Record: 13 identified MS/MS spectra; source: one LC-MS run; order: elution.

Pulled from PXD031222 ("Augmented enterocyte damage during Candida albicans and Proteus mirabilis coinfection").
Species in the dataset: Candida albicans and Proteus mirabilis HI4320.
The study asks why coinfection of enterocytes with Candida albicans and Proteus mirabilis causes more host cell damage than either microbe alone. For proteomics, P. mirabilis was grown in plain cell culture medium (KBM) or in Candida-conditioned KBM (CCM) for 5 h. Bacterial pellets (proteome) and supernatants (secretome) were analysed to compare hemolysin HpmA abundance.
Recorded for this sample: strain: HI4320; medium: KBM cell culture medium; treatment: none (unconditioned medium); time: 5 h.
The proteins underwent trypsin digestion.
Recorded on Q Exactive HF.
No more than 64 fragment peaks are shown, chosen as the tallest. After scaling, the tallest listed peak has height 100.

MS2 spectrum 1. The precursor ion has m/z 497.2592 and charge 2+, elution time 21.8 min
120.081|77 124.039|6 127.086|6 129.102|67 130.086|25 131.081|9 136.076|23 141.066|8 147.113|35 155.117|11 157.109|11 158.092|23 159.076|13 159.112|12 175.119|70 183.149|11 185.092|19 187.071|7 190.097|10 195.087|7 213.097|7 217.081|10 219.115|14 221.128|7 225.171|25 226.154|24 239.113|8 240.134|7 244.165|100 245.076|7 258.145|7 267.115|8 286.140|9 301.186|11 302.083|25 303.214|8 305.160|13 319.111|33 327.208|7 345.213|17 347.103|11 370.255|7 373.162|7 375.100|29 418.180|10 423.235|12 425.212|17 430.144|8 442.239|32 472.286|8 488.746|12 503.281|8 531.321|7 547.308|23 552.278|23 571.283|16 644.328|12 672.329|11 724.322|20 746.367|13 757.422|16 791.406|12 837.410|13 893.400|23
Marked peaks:
ion	m/z
y1 +R	175.12
y3 +TF	423.24
y4 +E	552.28
y6 +GD	724.32
y7 +I	837.41
b3 +RIG	327.21
b4 +D	442.24
b5 +E	571.28
b5++	286.14
b6 +T	672.33
y1-H2O	157.11
y1-NH3	158.09
y2-NH3	305.16
b4-NH3	425.21
prec-NH3++	488.75
Imm-F	120.08
Leading candidate: RIGDETFR 0.99
Modified residues: none; Measured neutral mass: 992.504 Da; Residues the ladder does not order: none

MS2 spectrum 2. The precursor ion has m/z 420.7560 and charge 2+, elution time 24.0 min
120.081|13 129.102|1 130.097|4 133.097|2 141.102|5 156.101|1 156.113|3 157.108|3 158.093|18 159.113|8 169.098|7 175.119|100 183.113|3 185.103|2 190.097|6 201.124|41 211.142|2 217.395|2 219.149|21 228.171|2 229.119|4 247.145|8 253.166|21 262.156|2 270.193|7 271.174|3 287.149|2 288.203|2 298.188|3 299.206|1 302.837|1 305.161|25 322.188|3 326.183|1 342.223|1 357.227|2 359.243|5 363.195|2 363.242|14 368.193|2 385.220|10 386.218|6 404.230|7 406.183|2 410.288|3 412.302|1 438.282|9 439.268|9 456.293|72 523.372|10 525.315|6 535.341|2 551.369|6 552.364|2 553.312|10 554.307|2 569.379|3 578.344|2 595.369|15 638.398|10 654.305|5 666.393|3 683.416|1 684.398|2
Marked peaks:
ion	m/z
y1 +R	175.12
y2 +L	288.20
y3 +A	359.24
y4 +P	456.29
y6++ +LR	363.24
b2 +DL	229.12
b3 +R	385.22
b5 +PA	553.31
b6 +L	666.39
y1-H2O	157.11
y1-NH3	158.09
y2-H2O	270.19
y2-NH3	271.17
y4-H2O	438.28
y4-NH3	439.27
y5-NH3	595.37
y5-NH3++	298.19
b3-NH3	368.19
a2	201.12
a3	357.23
a5	525.32
a6	638.40
int PA-CO	141.10
int PA	169.10
Leading candidate: DLRPALR 0.99
Modified residues: none; Measured neutral mass: 839.497 Da; Residues the ladder does not order: none

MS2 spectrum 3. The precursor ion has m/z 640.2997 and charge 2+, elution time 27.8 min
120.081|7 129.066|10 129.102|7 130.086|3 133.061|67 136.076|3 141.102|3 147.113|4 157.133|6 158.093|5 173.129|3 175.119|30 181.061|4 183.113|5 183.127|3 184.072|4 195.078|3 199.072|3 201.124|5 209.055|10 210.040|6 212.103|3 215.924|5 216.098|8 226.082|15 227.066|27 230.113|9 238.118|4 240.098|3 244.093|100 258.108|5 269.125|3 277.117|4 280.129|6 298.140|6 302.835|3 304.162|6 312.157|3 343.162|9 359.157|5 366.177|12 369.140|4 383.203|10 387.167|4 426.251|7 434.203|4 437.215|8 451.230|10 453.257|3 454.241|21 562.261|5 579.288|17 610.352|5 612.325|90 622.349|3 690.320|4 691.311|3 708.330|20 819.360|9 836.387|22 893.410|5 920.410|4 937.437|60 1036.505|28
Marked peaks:
ion	m/z
y1 +R	175.12
y2 +E	304.16
y3 +F	451.23
y4 +Q	579.29
y5 +E	708.33
y6 +Q	836.39
y7 +T	937.44
y8 +V	1036.51
b2 +DQ	244.09
b3 +V	343.16
y1-NH3	158.09
y3-NH3	434.20
y4-NH3	562.26
y5-H2O	690.32
y5-NH3	691.31
y6-NH3	819.36
y7-NH3	920.41
b2-H2O	226.08
b2-NH3	227.07
a2	216.10
int VT-CO	173.13
int VT-H2O	183.11
int VT	201.12
int TQ-H2O	212.10
int TQ	230.11
int QE-H2O	240.10
int QE	258.11
int FE	277.12
int TQE	359.16
Imm-F	120.08
Leading candidate: DQVTQEQFER 0.99
Modified residues: none; Measured neutral mass: 1278.585 Da; Residues the ladder does not order: D1-Q2

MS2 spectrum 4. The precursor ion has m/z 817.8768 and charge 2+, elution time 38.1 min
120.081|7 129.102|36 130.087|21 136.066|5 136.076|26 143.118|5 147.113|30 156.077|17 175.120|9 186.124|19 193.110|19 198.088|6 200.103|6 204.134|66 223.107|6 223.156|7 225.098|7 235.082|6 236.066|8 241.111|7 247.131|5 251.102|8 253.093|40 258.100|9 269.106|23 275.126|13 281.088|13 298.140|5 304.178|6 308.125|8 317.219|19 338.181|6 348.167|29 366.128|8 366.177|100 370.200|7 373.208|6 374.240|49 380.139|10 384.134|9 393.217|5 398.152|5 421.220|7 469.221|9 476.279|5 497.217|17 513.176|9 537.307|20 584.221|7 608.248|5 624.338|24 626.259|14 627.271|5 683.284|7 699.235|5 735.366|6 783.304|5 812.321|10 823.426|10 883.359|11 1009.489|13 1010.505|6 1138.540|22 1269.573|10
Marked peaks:
ion	m/z
y1 +K	147.11
y2 +G	204.13
y3 +L	317.22
y4 +G	374.24
y5 +Y	537.31
y6 +S	624.34
y8 +AQ	823.43
y10 +GE	1009.49
y11 +E	1138.54
y12 +M	1269.57
b3 +IDH	366.18
b4 +M	497.22
b5 +E	626.26
b6 +G	683.28
b7 +E	812.32
b8 +A	883.36
y1-H2O	129.10
y1-NH3	130.09
y2-H2O	186.12
y7-NH3	735.37
b3-H2O	348.17
b5-H2O	608.25
a3	338.18
a4	469.22
int AQ	200.10
int SY-CO	223.11
int DH-CO	225.10
int HM-CO	241.11
int SY	251.10
int DH	253.09
int HM	269.11
int SYG	308.13
int HME-H2O	380.14
int DHM	384.13
int HME	398.15
int DHME	513.18
Imm-Y	136.08
Leading candidate: IDHMEGEAQSYGLGK 0.99
Modified residues: none; Measured neutral mass: 1633.739 Da; Residues the ladder does not order: I1-H3

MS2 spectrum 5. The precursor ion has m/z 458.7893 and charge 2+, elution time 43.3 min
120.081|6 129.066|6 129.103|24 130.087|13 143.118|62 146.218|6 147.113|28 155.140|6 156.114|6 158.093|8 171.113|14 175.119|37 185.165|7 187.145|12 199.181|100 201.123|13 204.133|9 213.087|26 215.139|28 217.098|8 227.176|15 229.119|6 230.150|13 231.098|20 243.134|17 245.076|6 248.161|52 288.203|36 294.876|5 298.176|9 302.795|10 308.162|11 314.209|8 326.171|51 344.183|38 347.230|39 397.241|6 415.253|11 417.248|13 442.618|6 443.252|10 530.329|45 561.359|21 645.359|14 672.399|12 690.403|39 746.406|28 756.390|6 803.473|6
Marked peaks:
ion	m/z
y1 +K	147.11
y2 +T	248.16
y3 +V	347.23
y5 +TI	561.36
y6 +E	690.40
b2 +LI	227.18
y1-H2O	129.10
y1-NH3	130.09
y2-H2O	230.15
y6-H2O	672.40
a2	199.18
int TIV	314.21
int IET-H2O	326.17
int IET	344.18
int TIVT	415.25
int ETIV	443.25
Leading candidate: LIETIVTK 0.99
Modified residues: none; Measured neutral mass: 915.564 Da; Residues the ladder does not order: T4-I5

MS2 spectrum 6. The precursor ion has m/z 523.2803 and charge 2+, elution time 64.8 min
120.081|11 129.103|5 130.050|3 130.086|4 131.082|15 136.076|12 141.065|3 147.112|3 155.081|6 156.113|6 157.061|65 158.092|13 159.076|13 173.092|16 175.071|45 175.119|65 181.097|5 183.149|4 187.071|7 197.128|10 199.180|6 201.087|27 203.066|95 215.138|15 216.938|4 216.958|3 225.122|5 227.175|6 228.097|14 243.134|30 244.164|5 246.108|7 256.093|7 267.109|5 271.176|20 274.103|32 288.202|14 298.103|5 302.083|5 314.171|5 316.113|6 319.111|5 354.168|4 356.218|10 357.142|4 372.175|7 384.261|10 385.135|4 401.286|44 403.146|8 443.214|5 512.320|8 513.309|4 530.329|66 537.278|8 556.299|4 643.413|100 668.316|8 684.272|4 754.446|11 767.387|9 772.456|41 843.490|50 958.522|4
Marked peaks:
ion	m/z
y1 +R	175.12
y2 +L	288.20
y3 +L	401.29
y4 +E	530.33
y5 +I	643.41
y6 +E	772.46
y7 +A	843.49
y8 +D	958.52
b2 +SD	203.07
b3 +A	274.10
b4 +E	403.15
y1-NH3	158.09
y2-NH3	271.18
y3-NH3	384.26
y4-H2O	512.32
y6-H2O	754.45
b3-H2O	256.09
b4-H2O	385.14
a2	175.07
a3	246.11
int DA-CO	159.08
int AE-CO	173.09
int DA	187.07
int LL-CO	199.18
int AE	201.09
int EI-CO	215.14
int EI-H2O	225.12
int LL	227.18
int EI	243.13
int DAE-H2O	298.10
int AEI	314.17
int DAE	316.11
int EIE-H2O	354.17
int IEL	356.22
int EIE	372.18
int AEIE	443.21
Leading candidate: SDAEIELLR 0.99
Modified residues: none; Measured neutral mass: 1044.546 Da; Residues the ladder does not order: none

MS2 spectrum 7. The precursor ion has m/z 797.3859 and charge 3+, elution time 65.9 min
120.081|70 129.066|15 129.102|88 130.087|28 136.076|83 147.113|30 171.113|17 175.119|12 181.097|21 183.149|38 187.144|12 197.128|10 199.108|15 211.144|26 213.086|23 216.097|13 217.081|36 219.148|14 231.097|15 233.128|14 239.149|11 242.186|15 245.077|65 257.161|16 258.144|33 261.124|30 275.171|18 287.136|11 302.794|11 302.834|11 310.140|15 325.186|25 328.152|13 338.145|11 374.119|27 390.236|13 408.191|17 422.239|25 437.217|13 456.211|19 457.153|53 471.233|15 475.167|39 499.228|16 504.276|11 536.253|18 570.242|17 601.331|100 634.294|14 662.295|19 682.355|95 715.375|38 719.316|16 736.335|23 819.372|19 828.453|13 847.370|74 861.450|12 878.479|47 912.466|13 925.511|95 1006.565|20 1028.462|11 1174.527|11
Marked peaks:
ion	m/z
y1 +K	147.11
y4 +GSV	390.24
y5 +N	504.28
y6 +P	601.33
y7 +N	715.38
y8 +L	828.45
y9 +P	925.51
b4	499.23
b5 +Y	662.30
b6 +G	719.32
b7 +Q	847.37
b10 +PTE	1174.53
y1-H2O	129.10
y1-NH3	130.09
b9-NH3	1028.46
a2	219.15
a4	471.23
a5	634.29
int PTE-H2O	310.14
int PLN	325.19
int PTE	328.15
int QPTE	456.21
Imm-F	120.08
Imm-Y	136.08
Leading candidate: FVDHYGQPTEQYPLNPNGSVK 0.99
Modified residues: none; Measured neutral mass: 2389.136 Da; Residues the ladder does not order: F1-H4, P8-E10, Q11-Y12, G18-V20
Probable co-eluting peptide: DEETLKPVPYFQK [z=2] - b2 245.08, y2 275.17, b3 374.12, y3 422.24, b4 475.17, y5 682.36, y7 878.48, b8 912.47

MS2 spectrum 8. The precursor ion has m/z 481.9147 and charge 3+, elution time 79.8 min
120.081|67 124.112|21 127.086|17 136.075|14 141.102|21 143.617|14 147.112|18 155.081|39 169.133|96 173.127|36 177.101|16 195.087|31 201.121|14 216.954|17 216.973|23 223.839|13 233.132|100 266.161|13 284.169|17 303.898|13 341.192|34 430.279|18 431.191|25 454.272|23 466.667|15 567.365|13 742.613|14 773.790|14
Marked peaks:
ion	m/z
y1 +K	147.11
y2 +H	284.17
y3 +G	341.19
y4 +I	454.27
y5 +L	567.37
y2-H2O	266.16
a2	233.13
int PGFE	431.19
Imm-F	120.08
Leading candidate: M(+15.99)IPGFEEGLIGHK 0.90
Modified residues: oxidation on M1; Measured neutral mass: 1442.722 Da; Residues the ladder does not order: M1-G8

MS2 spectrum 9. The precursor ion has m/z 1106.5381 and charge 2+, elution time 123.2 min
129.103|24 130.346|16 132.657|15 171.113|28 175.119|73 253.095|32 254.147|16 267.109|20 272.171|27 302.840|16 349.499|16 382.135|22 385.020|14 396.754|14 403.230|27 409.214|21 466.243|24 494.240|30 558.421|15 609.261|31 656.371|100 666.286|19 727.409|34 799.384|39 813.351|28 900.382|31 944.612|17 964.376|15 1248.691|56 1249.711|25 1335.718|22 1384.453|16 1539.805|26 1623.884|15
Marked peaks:
ion	m/z
y1 +R	175.12
y3 +ID	403.23
y6 +PGV	656.37
y7 +A	727.41
b5	494.24
b6 +D	609.26
b7 +G	666.29
b8 +F	813.35
b9 +S	900.38
y12-CH4SO	1248.69
y13-CH4SO	1335.72
a5	466.24
int AV	171.11
int HD	253.10
int EH	267.11
int EHD	382.14
Leading candidate: GAVEHDGFSPVEM(+15.99)IAPGVIDR 0.90
Modified residues: oxidation on M13; Measured neutral mass: 2211.062 Da; Residues the ladder does not order: G1-H5, P10-I14, P16-V18, I19-D20

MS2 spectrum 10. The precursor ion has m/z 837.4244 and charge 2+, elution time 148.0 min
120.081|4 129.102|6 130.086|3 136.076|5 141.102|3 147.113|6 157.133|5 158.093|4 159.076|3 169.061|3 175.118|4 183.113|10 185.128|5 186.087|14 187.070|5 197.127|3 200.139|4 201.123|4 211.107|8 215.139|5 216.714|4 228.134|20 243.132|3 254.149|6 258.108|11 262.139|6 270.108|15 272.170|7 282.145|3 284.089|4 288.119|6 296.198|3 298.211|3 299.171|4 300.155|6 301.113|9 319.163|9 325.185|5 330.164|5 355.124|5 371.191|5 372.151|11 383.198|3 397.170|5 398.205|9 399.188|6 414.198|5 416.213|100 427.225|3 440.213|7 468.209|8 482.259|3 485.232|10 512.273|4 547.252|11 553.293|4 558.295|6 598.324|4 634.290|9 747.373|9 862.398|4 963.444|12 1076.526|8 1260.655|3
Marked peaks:
ion	m/z
y1 +K	147.11
y2 +D	262.14
y3 +G	319.16
y4 +P	416.21
y5 +M	547.25
y6 +S	634.29
y7 +L	747.37
y8 +D	862.40
y9 +T	963.44
y10 +I	1076.53
y12 +AL	1260.66
b2 +LN	228.13
b3 +A	299.17
b4 +D	414.20
b5 +A	485.23
b6 +L	598.32
y1-H2O	129.10
y1-NH3	130.09
y4-H2O	398.21
y4-NH3	399.19
b2-NH3	211.11
b3-NH3	282.15
b4-NH3	397.17
b5-NH3	468.21
a2	200.14
int AL-CO	157.13
int NA-CO	158.09
int AD-CO	159.08
int LS-H2O	183.11
int AL	185.13
int NA	186.09
int AD	187.07
int IT-H2O	197.13
int LS	201.12
int IT	215.14
int ADA	258.11
int PGD	270.11
int ALI	298.21
int DAL	300.16
int NAD	301.11
int ITD	330.16
int ADAL	371.19
int NADA	372.15
Leading candidate: LNADALITDLSMPGDK 0.99
Modified residues: none; Measured neutral mass: 1672.834 Da; Residues the ladder does not order: L1-N2

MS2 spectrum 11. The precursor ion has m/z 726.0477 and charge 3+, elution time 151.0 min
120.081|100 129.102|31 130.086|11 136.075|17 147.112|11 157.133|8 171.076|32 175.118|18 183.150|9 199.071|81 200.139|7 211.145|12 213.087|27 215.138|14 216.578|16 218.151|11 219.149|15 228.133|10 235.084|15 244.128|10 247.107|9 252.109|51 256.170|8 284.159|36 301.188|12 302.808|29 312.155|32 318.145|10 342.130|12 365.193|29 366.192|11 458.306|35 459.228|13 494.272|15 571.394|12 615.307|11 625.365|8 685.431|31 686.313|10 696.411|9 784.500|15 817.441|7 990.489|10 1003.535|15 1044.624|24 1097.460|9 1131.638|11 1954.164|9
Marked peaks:
ion	m/z
y1 +K	147.11
y2 +A	218.15
y5 +FFI	625.37
y6 +A	696.41
b2 +KA	200.14
b6	686.31
y1-H2O	129.10
y1-NH3	130.09
Imm-F	120.08
Leading candidate: KADENQIQLPDEVAFFIAK 0.90
Modified residues: none; Measured neutral mass: 2175.121 Da; Residues the ladder does not order: K1-A2, D3-Q6, I7-V13, F15-I17

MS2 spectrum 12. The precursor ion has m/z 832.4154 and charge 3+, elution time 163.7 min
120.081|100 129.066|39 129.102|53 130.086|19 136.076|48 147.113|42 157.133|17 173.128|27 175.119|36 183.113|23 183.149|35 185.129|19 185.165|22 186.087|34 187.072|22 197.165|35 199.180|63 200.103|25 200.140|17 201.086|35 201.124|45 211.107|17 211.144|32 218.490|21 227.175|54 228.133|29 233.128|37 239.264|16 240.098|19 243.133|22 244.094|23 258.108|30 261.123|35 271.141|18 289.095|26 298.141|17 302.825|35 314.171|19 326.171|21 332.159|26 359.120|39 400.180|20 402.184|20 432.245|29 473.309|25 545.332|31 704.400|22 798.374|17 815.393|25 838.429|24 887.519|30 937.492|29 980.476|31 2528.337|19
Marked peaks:
ion	m/z
y1 +K	147.11
y4 +GEV	432.25
y5 +L	545.33
y8 +FC(+57.02)Q	980.48
b2 +IL	227.18
b7	815.39
y1-H2O	129.10
y1-NH3	130.09
b7-NH3	798.37
a2	199.18
int PYA	332.16
int DEN	359.12
int C(+57.02)QL	402.18
Imm-F	120.08
Imm-Y	136.08
Leading candidate: ILVDENMPYAQQLFC(+57.02)QLGEVK 0.90
Modified residues: carbamidomethylation on C15; Measured neutral mass: 2494.224 Da; Residues the ladder does not order: V3-M7, P8-L13, F14-Q16, G18-V20

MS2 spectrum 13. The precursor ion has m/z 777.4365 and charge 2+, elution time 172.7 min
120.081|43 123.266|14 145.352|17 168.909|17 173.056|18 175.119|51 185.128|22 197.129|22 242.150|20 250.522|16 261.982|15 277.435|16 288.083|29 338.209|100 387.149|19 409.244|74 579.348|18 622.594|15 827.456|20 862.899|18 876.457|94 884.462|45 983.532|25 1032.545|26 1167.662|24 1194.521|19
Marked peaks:
ion	m/z
y1 +R	175.12
y7	876.46
y9 +GV	1032.55
b3 +(-17.03)-QIL	338.21
b4 +A	409.24
b6 +LG	579.35
a2	197.13
int LA	185.13
int IQ	242.15
Imm-F	120.08
Leading candidate: (-17.03)-QILALGVPESFIQR 0.90
Modified residues: cyclisation to pyroglutamate on the N-terminus; Measured neutral mass: 1552.858 Da; Residues the ladder does not order: Q1-L3, P8-Q13
Probable co-eluting peptide: GDDVALVGFGTFTVR [z=2] - b2 173.06, b3 288.08, b4 387.15, y8 884.46, y9 983.53